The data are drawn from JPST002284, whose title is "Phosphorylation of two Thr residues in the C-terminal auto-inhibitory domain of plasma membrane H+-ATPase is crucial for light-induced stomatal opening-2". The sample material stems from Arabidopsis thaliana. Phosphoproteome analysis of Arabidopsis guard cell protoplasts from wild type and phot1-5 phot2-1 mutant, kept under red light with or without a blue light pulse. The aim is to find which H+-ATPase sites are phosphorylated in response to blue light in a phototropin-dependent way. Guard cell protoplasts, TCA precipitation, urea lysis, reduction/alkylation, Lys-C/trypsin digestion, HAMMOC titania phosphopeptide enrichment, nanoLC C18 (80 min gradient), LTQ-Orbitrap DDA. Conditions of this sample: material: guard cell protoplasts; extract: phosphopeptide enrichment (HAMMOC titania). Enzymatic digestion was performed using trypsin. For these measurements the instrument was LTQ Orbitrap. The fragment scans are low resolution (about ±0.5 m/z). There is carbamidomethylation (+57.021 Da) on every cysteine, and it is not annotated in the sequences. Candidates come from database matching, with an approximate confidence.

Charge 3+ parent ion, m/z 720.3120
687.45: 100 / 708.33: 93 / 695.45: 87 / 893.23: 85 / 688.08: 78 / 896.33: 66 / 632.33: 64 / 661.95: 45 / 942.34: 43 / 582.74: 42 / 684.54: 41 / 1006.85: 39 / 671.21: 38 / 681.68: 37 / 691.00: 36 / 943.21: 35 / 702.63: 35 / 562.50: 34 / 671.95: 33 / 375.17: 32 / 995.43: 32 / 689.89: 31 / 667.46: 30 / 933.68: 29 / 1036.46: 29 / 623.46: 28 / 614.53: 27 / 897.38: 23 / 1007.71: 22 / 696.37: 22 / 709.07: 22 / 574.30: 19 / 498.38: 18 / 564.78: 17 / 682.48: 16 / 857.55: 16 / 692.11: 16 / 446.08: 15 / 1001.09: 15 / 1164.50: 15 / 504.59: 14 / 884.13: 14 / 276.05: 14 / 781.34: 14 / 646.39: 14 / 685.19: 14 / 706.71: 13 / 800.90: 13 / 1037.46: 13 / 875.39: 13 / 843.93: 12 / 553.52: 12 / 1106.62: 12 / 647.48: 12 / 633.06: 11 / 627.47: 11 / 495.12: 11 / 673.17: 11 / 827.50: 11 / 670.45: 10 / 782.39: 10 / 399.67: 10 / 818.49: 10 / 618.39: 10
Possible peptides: {"ASTEKEGDSMQVDS(+79.97)PAAVEK": "99%"}
Modified residues: phosphorylation on S14
Molecular formula: C84H140N23O39PS
Monoisotopic mass: 2157.9137 Da
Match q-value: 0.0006
Peaks accounted for: {"276.05": "y2", "375.17": "y3", "446.08": "y4", "498.38": "y9²⁺", "562.50": "y10²⁺", "582.74": "b11²⁺", "614.53": "y6", "623.46": "b12-H2O²⁺", "632.33": "b12²⁺", "646.39": "b6", "671.21": "y12²⁺", "685.19": "b7-H2O", "687.45": "precursor-H3PO4³⁺", "689.89": "b13²⁺", "708.33": "y14-H3PO4²⁺", "781.34": "y7", "818.49": "b8", "843.93": "b17-H3PO4²⁺", "857.55": "b16²⁺", "893.23": "b17²⁺ or b18-H3PO4²⁺", "896.33": "y8", "942.34": "b18²⁺", "995.43": "y9", "1001.09": "y18²⁺", "1006.85": "b19²⁺", "1036.46": "b10", "1037.46": "b10 isotope", "1164.50": "b11"}